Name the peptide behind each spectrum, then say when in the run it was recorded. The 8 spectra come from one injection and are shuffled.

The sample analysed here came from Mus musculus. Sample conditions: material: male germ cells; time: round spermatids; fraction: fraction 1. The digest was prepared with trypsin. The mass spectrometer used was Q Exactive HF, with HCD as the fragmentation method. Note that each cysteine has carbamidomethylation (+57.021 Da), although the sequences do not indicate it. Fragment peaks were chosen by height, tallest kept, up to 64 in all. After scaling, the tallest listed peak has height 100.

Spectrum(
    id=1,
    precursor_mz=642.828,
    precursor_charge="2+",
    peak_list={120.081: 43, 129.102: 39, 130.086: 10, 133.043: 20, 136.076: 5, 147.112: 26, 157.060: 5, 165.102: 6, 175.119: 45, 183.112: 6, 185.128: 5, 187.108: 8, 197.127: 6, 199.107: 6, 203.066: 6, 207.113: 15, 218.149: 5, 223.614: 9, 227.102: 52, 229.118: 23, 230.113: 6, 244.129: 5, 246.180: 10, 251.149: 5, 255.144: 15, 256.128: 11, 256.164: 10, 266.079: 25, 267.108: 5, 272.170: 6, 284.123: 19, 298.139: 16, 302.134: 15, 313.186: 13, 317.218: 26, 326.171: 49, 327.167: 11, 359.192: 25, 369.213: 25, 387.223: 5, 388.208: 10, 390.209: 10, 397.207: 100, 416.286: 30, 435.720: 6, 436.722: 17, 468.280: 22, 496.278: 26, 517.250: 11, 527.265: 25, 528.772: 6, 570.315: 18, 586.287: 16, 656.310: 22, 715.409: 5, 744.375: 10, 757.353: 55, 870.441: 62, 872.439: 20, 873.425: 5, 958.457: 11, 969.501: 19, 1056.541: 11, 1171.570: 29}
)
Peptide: IN[Deamidated]SVLTEHTNR
Probability correct: 99%
Competing matches: none
Annotation: 175.119 -> y1, 390.209 -> y3, 527.265 -> y4, 656.310 -> y5, 757.353 -> y6, 870.441 -> y7, 435.720 -> y7 2+, 969.501 -> y8, 1056.541 -> y9, 528.772 -> y9 2+, 1171.570 -> y10, 586.287 -> y10 2+, 229.118 -> b2, 298.139 -> b3-H2O, 397.207 -> b4-H2O, 284.123 -> int N[Deamidated]SV-H2O, 302.134 -> int N[Deamidated]SV
RT (min): 25.5

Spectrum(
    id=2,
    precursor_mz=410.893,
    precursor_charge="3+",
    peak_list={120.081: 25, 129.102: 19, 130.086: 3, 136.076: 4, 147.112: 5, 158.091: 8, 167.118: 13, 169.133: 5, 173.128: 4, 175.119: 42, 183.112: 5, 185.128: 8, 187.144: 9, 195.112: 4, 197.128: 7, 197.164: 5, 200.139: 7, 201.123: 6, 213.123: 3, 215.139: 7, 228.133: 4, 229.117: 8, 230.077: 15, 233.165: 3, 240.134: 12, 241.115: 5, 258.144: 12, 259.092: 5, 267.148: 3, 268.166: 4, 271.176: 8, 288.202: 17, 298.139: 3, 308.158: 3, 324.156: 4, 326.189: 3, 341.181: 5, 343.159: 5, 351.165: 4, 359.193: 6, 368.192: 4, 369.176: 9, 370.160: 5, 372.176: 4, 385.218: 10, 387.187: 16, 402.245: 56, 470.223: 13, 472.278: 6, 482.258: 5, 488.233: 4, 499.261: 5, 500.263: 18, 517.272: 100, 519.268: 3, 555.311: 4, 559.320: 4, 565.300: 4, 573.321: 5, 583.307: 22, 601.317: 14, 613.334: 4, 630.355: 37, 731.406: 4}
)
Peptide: KEELTLN[Deamidated]NIR
Probability correct: 99%
Competing matches: none
Annotation: 175.119 -> y1, 288.202 -> y2, 402.245 -> y3, 517.272 -> y4, 630.355 -> y5, 731.406 -> y6, 368.192 -> y9 3+, 258.144 -> b2, 387.187 -> b3, 601.317 -> b5, 158.091 -> y1-NH3, 271.176 -> y2-NH3, 385.218 -> y3-NH3, 499.261 -> y4-H2O, 613.334 -> y5-NH3, 240.134 -> b2-H2O, 241.115 -> b2-NH3, 369.176 -> b3-H2O, 370.160 -> b3-NH3, 482.258 -> b4-H2O, 583.307 -> b5-H2O, 359.193 -> a3, 573.321 -> a5, 187.144 -> int LT-CO, 197.128 -> int LT-H2O, 200.139 -> int NI-CO, 201.123 -> int LN[Deamidated]-CO, 215.139 -> int LT, 228.133 -> int NI, 229.117 -> int LN[Deamidated], 230.077 -> int N[Deamidated]N, 259.092 -> int EE, 343.159 -> int LN[Deamidated]N, 372.176 -> int EEL
RT (min): 39.7

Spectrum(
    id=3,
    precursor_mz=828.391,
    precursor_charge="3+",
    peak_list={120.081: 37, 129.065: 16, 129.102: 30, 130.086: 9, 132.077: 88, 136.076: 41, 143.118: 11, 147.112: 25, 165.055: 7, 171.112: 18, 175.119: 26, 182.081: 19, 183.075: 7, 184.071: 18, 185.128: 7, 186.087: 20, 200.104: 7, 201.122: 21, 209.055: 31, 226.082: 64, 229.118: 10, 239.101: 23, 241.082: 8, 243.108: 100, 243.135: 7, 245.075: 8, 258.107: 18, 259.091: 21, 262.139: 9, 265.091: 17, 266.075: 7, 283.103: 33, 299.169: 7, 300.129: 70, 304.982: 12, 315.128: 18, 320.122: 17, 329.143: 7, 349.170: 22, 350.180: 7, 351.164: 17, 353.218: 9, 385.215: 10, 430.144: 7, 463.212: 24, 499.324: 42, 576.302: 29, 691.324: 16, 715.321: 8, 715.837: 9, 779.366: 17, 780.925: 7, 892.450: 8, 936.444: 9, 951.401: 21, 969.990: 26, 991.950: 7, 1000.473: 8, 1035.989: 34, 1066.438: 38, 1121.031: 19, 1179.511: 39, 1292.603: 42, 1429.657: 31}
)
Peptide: NQGIAQEEALHLIDEMDLNSDK
Probability correct: 99%
Competing matches: none
Annotation: 147.112 -> y1, 262.139 -> y2, 349.170 -> y3, 463.212 -> y4, 576.302 -> y5, 691.324 -> y6, 951.401 -> y8, 1066.438 -> y9, 1179.511 -> y10, 1292.603 -> y11, 1429.657 -> y12, 715.321 -> y12 2+, 936.444 -> y16 2+, 1000.473 -> y17 2+, 1035.989 -> y18 2+, 1121.031 -> y20 2+, 243.108 -> b2, 300.129 -> b3, 129.102 -> y1-H2O, 130.086 -> y1-NH3, 991.950 -> y17-NH3 2+, 226.082 -> b2-NH3, 283.103 -> b3-NH3, 143.118 -> int GI-CO, 171.112 -> int GI, 185.128 -> int IA, 186.087 -> int QG, 200.104 -> int AQ, 201.122 -> int ID-CO, 229.118 -> int ID, 241.082 -> int EE-H2O, 245.075 -> int DE, 258.107 -> int QE, 259.091 -> int EE, 299.169 -> int QGI, 329.143 -> int AQE
RT (min): 79.0

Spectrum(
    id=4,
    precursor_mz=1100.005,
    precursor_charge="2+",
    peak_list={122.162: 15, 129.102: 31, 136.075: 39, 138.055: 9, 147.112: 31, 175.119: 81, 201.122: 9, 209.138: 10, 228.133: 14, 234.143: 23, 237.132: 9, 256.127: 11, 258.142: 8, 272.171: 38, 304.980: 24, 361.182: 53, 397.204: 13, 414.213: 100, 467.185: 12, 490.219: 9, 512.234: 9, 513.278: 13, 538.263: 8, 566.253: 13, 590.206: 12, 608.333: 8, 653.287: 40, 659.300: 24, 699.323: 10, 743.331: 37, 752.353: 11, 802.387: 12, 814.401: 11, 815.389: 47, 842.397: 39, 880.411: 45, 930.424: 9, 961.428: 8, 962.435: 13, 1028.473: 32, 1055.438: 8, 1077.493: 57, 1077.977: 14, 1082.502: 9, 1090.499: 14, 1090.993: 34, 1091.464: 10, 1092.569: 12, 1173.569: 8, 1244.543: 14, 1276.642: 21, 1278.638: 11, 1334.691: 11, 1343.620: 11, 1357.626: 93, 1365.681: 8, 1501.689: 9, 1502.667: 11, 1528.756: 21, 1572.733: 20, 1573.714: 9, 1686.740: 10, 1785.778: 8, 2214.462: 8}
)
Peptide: IYHVDDVPSGSVDGVFDYSK
Probability correct: 90%
Competing matches: none
Annotation: 147.112 -> y1, 234.143 -> y2, 397.204 -> y3, 512.234 -> y4, 659.300 -> y5, 815.389 -> y7, 930.424 -> y8, 1357.626 -> y13, 1686.740 -> y16, 414.213 -> b3, 513.278 -> b4, 743.331 -> b6, 842.397 -> b7, 129.102 -> y1-H2O, 814.401 -> a7, 1090.993 -> parent-H2O 2+, 467.185 -> int HVDD, 136.075 -> immonium Y
RT (min): 63.0

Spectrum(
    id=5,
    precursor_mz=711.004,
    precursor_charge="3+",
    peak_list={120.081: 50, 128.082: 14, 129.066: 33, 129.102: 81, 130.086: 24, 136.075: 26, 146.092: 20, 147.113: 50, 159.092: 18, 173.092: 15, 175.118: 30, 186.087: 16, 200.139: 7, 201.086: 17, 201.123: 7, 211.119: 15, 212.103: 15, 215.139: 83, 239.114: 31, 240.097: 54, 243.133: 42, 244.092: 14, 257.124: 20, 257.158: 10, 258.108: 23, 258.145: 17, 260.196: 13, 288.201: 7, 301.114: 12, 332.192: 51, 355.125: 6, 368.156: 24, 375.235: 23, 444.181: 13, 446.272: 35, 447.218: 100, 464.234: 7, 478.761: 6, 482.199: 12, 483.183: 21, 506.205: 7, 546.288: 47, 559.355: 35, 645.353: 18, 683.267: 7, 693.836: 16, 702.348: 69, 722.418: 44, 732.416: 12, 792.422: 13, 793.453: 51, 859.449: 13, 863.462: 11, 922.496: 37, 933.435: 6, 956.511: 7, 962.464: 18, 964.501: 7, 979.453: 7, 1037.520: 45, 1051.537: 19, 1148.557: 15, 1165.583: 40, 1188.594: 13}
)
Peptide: IEQWEQEHSTAFVVN[Deamidated]GQK
Probability correct: 99%
Competing matches: none
Annotation: 147.113 -> y1, 332.192 -> y3, 447.218 -> y4, 546.288 -> y5, 645.353 -> y6, 792.422 -> y7, 863.462 -> y8, 964.501 -> y9, 1051.537 -> y10, 1188.594 -> y11, 243.133 -> b2, 129.102 -> y1-H2O, 130.086 -> y1-NH3, 257.158 -> y2-H2O, 258.145 -> y2-NH3, 215.139 -> a2, 301.114 -> int N[Deamidated]GQ, 482.199 -> int QEHS, 120.081 -> immonium F, 159.092 -> immonium W
RT (min): 48.5

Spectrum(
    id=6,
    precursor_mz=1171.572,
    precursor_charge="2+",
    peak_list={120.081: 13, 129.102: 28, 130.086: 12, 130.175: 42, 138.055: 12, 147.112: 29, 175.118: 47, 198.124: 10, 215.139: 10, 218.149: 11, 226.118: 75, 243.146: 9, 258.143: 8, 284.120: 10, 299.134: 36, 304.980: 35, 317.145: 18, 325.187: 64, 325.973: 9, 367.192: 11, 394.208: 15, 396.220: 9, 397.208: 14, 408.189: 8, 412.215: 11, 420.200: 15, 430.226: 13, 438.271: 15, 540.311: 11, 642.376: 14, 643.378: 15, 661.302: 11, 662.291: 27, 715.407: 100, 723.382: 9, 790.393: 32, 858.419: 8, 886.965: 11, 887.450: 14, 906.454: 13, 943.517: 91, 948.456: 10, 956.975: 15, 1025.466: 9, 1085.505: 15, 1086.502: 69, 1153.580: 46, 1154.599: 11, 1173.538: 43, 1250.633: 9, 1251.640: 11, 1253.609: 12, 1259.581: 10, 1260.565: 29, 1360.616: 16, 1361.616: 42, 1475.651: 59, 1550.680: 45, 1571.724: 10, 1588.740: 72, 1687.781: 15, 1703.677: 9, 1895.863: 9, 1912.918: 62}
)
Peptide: LGSTAPQVLNTSSPAQQAEN[Deamidated]EAK
Probability correct: 90%
Competing matches: none
Annotation: 147.112 -> y1, 218.149 -> y2, 662.291 -> y6, 1086.502 -> y10, 1173.538 -> y11, 1260.565 -> y12, 1361.616 -> y13, 1475.651 -> y14, 1588.740 -> y15, 1912.918 -> y18, 956.975 -> y18 2+, 258.143 -> b3, 430.226 -> b5, 129.102 -> y1-H2O, 130.086 -> y1-NH3, 1571.724 -> y15-NH3, 948.456 -> y18-NH3 2+, 412.215 -> b5-H2O, 317.145 -> int GSTA, 325.187 -> int PQV, 396.220 -> int APQV, 438.271 -> int PQVL
RT (min): 47.1

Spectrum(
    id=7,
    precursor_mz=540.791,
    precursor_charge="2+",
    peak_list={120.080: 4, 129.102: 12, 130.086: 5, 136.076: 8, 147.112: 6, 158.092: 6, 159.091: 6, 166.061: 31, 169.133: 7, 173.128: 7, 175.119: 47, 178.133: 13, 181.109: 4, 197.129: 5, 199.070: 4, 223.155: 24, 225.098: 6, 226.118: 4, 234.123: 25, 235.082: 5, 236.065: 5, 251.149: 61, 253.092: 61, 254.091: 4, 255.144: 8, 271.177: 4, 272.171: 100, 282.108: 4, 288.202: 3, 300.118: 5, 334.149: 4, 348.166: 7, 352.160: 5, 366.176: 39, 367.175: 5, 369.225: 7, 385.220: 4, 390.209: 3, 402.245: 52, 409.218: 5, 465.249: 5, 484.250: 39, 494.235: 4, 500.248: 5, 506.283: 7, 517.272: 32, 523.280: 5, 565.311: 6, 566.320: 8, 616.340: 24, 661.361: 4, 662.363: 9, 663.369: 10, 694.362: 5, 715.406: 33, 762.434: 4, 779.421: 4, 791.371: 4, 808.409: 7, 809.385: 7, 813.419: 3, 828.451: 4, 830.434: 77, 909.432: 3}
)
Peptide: LHDVVN[Deamidated]NLR
Probability correct: 99%
Competing matches: none
Annotation: 175.119 -> y1, 288.202 -> y2, 402.245 -> y3, 517.272 -> y4, 616.340 -> y5, 715.406 -> y6, 830.434 -> y7, 484.250 -> y8 2+, 251.149 -> b2, 366.176 -> b3, 465.249 -> b4, 158.092 -> y1-NH3, 271.177 -> y2-NH3, 385.220 -> y3-NH3, 500.248 -> y4-NH3, 348.166 -> b3-H2O, 223.155 -> a2, 225.098 -> int HD-CO, 253.092 -> int HD, 352.160 -> int HDV
RT (min): 25.1

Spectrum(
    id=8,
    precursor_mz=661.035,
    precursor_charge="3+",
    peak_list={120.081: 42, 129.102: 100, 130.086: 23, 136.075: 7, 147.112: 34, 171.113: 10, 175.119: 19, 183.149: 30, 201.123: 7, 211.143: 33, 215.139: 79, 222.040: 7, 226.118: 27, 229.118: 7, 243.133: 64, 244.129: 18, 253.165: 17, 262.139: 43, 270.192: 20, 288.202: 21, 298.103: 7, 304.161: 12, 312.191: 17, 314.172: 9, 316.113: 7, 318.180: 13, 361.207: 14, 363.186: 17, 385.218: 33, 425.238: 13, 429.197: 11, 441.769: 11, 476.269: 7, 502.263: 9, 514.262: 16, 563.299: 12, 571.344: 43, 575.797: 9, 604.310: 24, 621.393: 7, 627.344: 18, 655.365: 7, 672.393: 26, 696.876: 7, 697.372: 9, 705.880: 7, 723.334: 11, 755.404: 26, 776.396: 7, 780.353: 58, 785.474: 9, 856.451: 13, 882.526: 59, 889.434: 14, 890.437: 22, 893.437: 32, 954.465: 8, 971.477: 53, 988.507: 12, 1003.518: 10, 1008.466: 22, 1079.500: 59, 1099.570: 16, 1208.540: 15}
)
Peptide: LRN[Deamidated]ELQTDKPITPLVDK
Probability correct: 99%
Competing matches: none
Annotation: 147.112 -> y1, 262.139 -> y2, 361.207 -> y3, 571.344 -> y5, 672.393 -> y6, 785.474 -> y7, 882.526 -> y8, 441.769 -> y8 2+, 270.192 -> b2, 385.218 -> b3, 514.262 -> b4, 627.344 -> b5, 314.172 -> b5 2+, 755.404 -> b6, 856.451 -> b7, 971.477 -> b8, 1099.570 -> b9, 705.880 -> b12 2+, 129.102 -> y1-H2O, 130.086 -> y1-NH3, 244.129 -> y2-H2O, 253.165 -> b2-NH3, 696.876 -> b12-H2O 2+, 697.372 -> b12-NH3 2+, 312.191 -> int PIT, 425.238 -> int PLVD, 621.393 -> int PITPLV
RT (min): 42.9